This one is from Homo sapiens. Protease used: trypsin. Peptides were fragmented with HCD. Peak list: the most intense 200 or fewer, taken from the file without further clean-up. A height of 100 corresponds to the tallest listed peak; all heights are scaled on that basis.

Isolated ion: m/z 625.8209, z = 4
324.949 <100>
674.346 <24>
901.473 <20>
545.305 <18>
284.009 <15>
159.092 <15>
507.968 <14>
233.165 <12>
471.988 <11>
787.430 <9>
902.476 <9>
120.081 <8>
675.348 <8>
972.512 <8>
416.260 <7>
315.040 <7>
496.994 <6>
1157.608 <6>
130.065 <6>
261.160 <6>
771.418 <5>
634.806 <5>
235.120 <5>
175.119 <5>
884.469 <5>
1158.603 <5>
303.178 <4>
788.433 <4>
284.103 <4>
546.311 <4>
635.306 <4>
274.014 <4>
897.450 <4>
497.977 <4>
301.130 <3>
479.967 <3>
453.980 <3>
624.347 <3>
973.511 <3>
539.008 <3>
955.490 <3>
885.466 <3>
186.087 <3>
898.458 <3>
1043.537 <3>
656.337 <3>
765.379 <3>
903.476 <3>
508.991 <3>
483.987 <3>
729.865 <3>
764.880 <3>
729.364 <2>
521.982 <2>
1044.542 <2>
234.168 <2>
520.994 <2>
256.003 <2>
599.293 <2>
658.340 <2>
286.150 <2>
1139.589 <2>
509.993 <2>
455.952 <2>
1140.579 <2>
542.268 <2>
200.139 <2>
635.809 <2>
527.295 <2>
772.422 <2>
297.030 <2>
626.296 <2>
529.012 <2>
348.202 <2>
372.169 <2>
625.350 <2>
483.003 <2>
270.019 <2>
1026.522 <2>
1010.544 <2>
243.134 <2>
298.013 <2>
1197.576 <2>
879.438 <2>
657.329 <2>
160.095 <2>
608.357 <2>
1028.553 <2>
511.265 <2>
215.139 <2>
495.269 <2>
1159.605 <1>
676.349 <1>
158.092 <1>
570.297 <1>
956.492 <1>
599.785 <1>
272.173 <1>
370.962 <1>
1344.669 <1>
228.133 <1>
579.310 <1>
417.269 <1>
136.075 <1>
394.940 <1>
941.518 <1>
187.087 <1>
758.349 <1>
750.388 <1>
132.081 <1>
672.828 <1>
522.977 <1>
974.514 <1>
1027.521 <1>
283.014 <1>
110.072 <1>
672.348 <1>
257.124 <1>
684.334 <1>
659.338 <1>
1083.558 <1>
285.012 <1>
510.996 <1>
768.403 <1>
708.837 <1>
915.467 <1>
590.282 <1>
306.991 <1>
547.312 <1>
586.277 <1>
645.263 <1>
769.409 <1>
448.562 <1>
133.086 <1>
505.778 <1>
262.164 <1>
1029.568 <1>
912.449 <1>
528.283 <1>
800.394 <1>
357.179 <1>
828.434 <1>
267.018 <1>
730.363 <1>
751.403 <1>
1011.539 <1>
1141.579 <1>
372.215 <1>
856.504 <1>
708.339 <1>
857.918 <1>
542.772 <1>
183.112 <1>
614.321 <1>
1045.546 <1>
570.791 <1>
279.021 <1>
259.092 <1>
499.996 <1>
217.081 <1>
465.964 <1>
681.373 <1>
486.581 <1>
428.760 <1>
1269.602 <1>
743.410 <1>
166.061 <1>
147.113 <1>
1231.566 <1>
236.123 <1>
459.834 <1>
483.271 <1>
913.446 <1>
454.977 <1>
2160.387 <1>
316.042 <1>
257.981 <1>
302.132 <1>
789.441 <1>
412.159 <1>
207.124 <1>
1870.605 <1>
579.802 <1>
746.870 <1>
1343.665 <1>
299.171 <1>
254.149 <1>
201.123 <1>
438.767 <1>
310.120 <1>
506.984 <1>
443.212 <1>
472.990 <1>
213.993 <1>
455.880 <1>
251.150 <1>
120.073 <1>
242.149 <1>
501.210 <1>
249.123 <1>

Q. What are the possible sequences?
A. IFPHLYLGSEWNAANLEELQR, 0.99

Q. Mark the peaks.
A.
immonium H: 110.072
immonium F: 120.081
immonium Y: 136.075
y1-17: 158.092
immonium W: 159.092
immonium W+i: 160.095
y1: 175.119
int(NA): 186.087
int(NL-28): 200.139
int(PH-28): 207.124
int(LE-28): 215.139
int(SE): 217.081
int(NL): 228.133
a2: 233.165
a2+i: 234.168
int(PH): 235.120
int(PH)+i: 236.123
int(LQ): 242.149
int(LE): 243.134
int(HL): 251.150
int(NAA): 257.124
int(EE): 259.092
b2: 261.160
b2+i: 262.164
y2-17: 286.150
int(ANL): 299.171
int(WN): 301.130
int(WN)+i: 302.132
y2: 303.178
int(PHL): 348.202
int(NLE): 357.179
int(WNA): 372.169
y3: 416.260
b4: 495.269
int(EWNA): 501.210
b9-18^2: 505.778
int(PHLY): 511.265
y4-18: 527.295
y4-17: 528.283
y4: 545.305
y4+i: 546.311
y4+2i: 547.312
b10-18^2: 570.297
y10-17^2: 570.791
b5: 608.357
int(PHLYL): 624.347
int(PHLYL)+i: 625.350
y5-18: 656.337
b11^2: 672.348
y5: 674.346
y5+i: 675.348
y5+2i: 676.349
int(PHLYLG): 681.373
b12^2: 729.364
b12^2+i: 729.865
b12^2+2i: 730.363
b13^2: 764.880
b13^2+i: 765.379
b6: 771.418
b6+i: 772.422
y6: 787.430
y6+i: 788.433
y6+2i: 789.441
b14^2: 800.394
y7: 901.473
y7+i: 902.476
y7+2i: 903.476
b8: 941.518
y8-17: 955.490
y8-17+i: 956.492
y8: 972.512
y8+i: 973.511
y8+2i: 974.514
b9-18: 1010.544
b9-18+i: 1011.539
y9-17: 1026.522
y9-17+i: 1027.521
b9: 1028.553
b10-18: 1139.589
b10: 1157.608
b10+i: 1158.603
b10+2i: 1159.605